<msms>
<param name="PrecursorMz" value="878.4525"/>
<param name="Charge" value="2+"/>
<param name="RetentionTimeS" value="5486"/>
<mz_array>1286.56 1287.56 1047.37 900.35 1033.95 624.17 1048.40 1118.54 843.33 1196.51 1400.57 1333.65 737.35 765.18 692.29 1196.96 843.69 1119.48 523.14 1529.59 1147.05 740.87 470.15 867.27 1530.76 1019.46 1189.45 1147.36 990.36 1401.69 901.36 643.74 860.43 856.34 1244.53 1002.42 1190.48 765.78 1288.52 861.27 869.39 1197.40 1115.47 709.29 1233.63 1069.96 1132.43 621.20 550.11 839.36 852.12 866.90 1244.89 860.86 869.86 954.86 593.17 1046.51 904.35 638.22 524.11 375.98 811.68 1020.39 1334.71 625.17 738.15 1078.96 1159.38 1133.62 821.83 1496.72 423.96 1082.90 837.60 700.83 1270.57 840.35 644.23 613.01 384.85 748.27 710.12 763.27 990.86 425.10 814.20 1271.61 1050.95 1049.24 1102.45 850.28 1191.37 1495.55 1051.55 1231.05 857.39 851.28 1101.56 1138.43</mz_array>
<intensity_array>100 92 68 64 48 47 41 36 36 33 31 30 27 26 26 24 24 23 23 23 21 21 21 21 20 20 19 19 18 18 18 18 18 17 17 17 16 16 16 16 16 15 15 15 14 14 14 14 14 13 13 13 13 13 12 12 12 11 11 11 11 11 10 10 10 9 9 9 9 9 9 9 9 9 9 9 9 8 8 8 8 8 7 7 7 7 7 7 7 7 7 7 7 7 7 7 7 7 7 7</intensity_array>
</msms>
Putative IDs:
- LIENPAAFYITFDNK	99%
PTMs: none | Calculated mass: 1754.8879 Da | Mass error: +1.4 ppm | Bond coverage: 13 of 14 | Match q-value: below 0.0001
What each peak is: y3 at 375.98; b4 at 470.15; y4 at 523.14; y4 13C at 524.11; b5-17 at 550.11; b6-17 at 621.20; y5 at 624.17; y5 13C at 625.17; b6 at 638.22; y11^2+ at 643.74; b7-17 at 692.29; y12^2+ at 700.83; b7 at 709.29; b7 13C at 710.12; y6 at 737.35; y14^2+ at 821.83; b8-17 at 839.36; b8-17 13C at 840.35; b8 at 856.34; b8 13C at 857.39; prec-18^2+ at 869.39; y7 at 900.35; y7 13C at 901.36; b9-17 at 1002.42; b9 at 1019.46; b9 13C at 1020.39; y8 at 1047.37; y8 13C at 1048.40; y9-17 at 1101.56; b10-17 at 1115.47; y9 at 1118.54; y9 13C at 1119.48; b10 at 1132.43; b10 13C at 1133.62; y10 at 1189.45; y10 13C at 1190.48; b11 at 1233.63; y11 at 1286.56; y11 13C at 1287.56; y12 at 1400.57; y12 13C at 1401.69; b13 at 1495.55; y13 at 1529.59; y13 13C at 1530.76

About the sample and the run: Taxonomy: Rhizobium cf. leguminosarum. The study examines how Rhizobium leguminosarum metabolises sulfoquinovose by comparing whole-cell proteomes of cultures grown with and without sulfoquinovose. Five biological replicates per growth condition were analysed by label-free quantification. Sample conditions: material: whole cell lysate; treatment: sulfoquinovose. Peptides were produced with trypsin as the protease. The instrument was LTQ Orbitrap Elite, and the fragmentation method was CID. Expect fragment mass errors of up to 0.5 m/z.